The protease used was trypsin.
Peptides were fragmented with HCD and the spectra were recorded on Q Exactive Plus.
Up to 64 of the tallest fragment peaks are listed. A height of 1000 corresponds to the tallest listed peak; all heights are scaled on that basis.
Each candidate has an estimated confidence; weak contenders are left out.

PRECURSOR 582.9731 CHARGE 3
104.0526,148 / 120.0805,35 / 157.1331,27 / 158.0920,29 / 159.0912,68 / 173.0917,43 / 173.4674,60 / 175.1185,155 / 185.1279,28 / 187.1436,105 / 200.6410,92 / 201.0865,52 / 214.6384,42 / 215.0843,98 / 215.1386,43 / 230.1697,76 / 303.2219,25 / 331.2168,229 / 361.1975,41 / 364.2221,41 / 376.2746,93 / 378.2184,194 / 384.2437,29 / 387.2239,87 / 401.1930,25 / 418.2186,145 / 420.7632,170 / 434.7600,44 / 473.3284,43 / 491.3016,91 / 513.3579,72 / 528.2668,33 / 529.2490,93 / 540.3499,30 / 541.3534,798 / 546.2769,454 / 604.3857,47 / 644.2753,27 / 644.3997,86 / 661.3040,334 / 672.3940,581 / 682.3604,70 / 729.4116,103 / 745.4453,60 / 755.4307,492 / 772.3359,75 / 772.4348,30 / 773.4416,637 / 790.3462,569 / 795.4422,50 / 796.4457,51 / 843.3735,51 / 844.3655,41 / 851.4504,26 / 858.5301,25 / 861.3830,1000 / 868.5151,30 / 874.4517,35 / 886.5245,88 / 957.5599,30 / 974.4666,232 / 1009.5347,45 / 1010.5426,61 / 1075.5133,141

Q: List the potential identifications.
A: [TMT6plex]-TPLMTLAEDQGWR (0.99)

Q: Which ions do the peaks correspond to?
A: 861.38 y(7) | 541.35 b(3) | 773.44 b(5) | 672.39 b(4) | 790.35 y(6) | 755.43 b(5)-H2O | 546.28 y(4) | 661.30 y(5) | 974.47 y(8) | 331.22 b(1) | 175.12 y(1) | 104.05 imm. M | 418.22 y(3) | 1075.51 y(9) | 187.14 int. TL-CO | 529.25 y(4)-NH3 | 886.52 b(6) | 644.40 a(4) | 230.17 whole tag | 772.34 y(6)-H2O | 513.36 a(3) | 159.09 imm. W | 745.45 a(5) | 201.09 int. AE | 843.37 y(7)-H2O | 173.09 int. AE-CO | 215.14 int. TL | 361.20 y(2) | 528.27 y(4)-H2O | 957.56 b(7) | 868.52 b(6)-H2O | 158.09 y(1)-NH3 | 185.13 int. LA | 157.13 int. LA-CO | 644.28 y(5)-NH3 | 303.22 a(1) | 858.53 a(6) | 401.19 y(3)-NH3

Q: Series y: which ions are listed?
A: y1, y2, y3, y4, y5, y6, y7, y8 and y9.

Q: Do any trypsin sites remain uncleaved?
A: No.

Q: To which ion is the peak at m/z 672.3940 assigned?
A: The identity of the m/z 672.3940 peak is b(4): the first 4 residues (TPLM), charge 1+.

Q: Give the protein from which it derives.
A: Pentafunctional AROM polypeptide (CTHT_0008860, G0S061, Chaetomium thermophilum), residues 1529 to 1541.